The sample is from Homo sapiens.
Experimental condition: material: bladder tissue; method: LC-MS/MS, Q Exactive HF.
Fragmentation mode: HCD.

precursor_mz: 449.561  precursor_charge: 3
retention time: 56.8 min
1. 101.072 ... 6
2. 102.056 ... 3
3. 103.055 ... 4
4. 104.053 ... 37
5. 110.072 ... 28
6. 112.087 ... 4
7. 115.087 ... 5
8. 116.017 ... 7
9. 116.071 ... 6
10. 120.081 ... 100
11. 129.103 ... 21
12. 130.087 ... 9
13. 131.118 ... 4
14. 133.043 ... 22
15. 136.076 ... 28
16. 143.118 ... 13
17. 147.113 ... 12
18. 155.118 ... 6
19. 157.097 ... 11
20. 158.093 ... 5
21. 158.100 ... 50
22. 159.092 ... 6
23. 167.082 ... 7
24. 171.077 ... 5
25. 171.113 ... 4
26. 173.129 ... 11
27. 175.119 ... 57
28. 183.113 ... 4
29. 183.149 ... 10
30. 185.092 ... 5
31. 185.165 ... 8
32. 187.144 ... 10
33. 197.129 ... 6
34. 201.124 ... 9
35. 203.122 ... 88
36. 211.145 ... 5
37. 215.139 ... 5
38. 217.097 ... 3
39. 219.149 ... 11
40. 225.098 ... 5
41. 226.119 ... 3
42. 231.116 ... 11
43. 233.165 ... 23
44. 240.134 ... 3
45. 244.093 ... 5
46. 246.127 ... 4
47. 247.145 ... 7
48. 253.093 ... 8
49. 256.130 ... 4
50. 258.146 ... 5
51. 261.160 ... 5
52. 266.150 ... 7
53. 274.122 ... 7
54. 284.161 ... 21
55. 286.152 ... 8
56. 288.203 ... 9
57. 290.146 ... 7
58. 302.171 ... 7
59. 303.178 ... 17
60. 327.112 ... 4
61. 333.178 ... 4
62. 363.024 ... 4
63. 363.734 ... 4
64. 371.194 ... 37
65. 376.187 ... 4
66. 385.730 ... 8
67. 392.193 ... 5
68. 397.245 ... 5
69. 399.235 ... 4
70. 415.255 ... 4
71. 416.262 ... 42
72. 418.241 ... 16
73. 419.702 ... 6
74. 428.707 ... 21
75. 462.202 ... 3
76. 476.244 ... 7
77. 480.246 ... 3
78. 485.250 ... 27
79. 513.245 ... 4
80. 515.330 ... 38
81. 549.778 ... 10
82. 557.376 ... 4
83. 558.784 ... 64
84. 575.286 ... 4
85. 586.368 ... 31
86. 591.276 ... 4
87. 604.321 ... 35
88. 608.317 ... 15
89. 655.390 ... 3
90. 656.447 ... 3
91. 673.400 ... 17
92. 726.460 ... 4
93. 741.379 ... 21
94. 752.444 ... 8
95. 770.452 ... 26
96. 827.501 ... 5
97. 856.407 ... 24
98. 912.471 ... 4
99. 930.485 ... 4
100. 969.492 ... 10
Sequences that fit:
1. MVFLDHWKDR 99%
Modifications: none; Elemental formula: C62H91N17O15S; Intensity explained: 52%; Backbone bonds with an ion: 9 of 9; Protein match: Catechol O-methyltransferase (COMT, P21964); Location: 187-196; Taxon: Homo sapiens; Measured neutral mass: 1345.661 Da
Fragment ions:
| m/z | ion |
|---|---|
| 104.053 | M immonium |
| 110.072 | H immonium |
| 112.087 | R-NH3 immonium |
| 120.081 | F immonium |
| 158.093 | y1-NH3 |
| 159.092 | W immonium |
| 175.119 | y1 |
| 203.122 | a2 |
| 219.149 | int. VF-CO |
| 225.098 | int. DH-CO |
| 231.116 | b2 |
| 233.165 | int. FL-CO |
| 247.145 | int. VF |
| 253.093 | int. DH |
| 261.160 | int. FL |
| 290.146 | y2 |
| 371.194 | y5^2 |
| 376.187 | int. FLD |
| 418.241 | y3 |
| 419.702 | y6-H2O^2 |
| 428.707 | y6^2 |
| 476.244 | y7-H2O^2 |
| 485.250 | y7^2 |
| 513.245 | int. FLDH |
| 549.778 | y8-H2O^2 |
| 558.784 | y8^2 |
| 604.321 | y4 |
| 608.317 | y9^2 |
| 741.379 | y5 |
| 856.407 | y6 |
| 969.492 | y7 |